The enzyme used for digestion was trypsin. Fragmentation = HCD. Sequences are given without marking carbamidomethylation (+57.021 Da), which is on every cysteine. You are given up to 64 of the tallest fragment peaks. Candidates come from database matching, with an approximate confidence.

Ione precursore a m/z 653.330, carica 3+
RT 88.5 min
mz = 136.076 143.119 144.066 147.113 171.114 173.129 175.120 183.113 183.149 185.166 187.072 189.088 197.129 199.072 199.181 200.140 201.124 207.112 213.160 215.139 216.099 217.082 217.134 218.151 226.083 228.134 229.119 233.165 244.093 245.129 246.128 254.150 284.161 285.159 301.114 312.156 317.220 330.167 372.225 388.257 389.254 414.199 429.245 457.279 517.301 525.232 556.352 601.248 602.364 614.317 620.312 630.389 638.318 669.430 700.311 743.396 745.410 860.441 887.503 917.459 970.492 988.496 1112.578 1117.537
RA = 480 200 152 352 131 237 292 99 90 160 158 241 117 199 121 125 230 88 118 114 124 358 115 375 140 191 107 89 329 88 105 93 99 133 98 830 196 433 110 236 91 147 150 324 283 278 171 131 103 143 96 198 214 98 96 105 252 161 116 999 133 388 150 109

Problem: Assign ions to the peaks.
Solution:
* 147.11 = y(1) +K
* 218.15 = y(2) +A
* 317.22 = y(3) +V
* 388.26 = y(4) +A
* 517.30 = y(5) +E
* 630.39 = y(6) +L
* 745.41 = y(7) +D
* 860.44 = y(8) +D
* 917.46 = y(9) +G
* 988.50 = y(10) +A
* 1117.54 = y(11) +E
* 217.08 = b(2) +DT
* 330.17 = b(3) +L
* 614.32 = b(6) +VQG
* 970.49 = b(9) +LNE
* 200.14 = y(2)-H2O
* 201.12 = y(2)-NH3
* 199.07 = b(2)-H2O
* 312.16 = b(3)-H2O
* 189.09 = a(2)
* 143.12 = int GL-CO
* 171.11 = int GL
* 185.17 = int LV-CO
* 197.13 = int TL-H2O
* 213.16 = int LV
* 215.14 = int TL
* 216.10 = int NE-CO
* 226.08 = int NE-H2O
* 228.13 = int VQ
* 229.12 = int DL
* 244.09 = int NE
* 285.16 = int VQG
* 414.20 = int GLNE

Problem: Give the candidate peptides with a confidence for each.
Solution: DTLVQGLNEAGDDLEAVAK - 99%

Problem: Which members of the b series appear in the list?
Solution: b2, b3, b6 and b9.

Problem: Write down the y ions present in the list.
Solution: y1, y2, y3, y4, y5, y6, y7, y8, y9, y10 and y11.

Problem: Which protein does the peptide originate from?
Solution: eIF5-mimic protein 1 (BZW2, Q9Y6E2), residues 32 to 50.